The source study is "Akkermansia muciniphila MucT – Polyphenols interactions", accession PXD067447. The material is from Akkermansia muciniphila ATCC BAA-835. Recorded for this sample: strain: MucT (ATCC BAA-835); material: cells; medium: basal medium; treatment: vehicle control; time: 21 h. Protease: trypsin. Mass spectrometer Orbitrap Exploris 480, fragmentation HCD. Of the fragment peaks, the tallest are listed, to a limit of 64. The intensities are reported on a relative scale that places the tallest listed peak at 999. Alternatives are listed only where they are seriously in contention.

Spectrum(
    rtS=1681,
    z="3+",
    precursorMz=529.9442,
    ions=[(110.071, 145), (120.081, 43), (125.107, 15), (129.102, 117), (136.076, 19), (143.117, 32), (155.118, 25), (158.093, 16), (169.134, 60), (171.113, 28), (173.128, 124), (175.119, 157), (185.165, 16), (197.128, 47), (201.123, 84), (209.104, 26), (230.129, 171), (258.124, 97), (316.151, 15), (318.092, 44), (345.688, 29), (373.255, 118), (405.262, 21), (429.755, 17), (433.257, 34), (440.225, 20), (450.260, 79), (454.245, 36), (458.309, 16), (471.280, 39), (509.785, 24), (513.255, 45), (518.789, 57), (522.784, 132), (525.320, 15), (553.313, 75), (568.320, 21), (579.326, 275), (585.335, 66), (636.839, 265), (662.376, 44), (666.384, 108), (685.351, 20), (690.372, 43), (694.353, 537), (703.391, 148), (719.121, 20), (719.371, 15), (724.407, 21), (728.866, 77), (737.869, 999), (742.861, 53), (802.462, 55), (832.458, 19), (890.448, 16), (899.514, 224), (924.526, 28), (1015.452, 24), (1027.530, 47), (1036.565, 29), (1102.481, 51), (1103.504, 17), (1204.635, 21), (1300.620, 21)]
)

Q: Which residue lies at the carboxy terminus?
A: Arginine [R].

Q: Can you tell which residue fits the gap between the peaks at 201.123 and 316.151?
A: The gap comes to 115.028. The residue that fits is aspartate (D), residue mass 115.027.

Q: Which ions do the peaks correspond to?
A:
175.119 y1 +R
373.255 y3 +VV
585.335 y5 +PD
471.280 y8^2 +SLR
522.784 y9^2 +C
579.326 y10^2 +L
636.839 y11^2 +D
694.353 y12^2 +D
737.869 y13^2 +S
201.123 b2 +LS
316.151 b3 +D
158.093 y1-NH3
724.407 y6-NH3
924.526 y8-NH3
1027.530 y9-NH3
685.351 y12-H2O^2
728.866 y13-H2O^2
173.128 a2
318.092 SDD internal

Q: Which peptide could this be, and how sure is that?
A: {"LSDDLCSLRPDVVR": 0.99}

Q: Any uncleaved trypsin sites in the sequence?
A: No missed cleavages.

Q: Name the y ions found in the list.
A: y1, y3, y5, y8, y9, y10, y11, y12 and y13.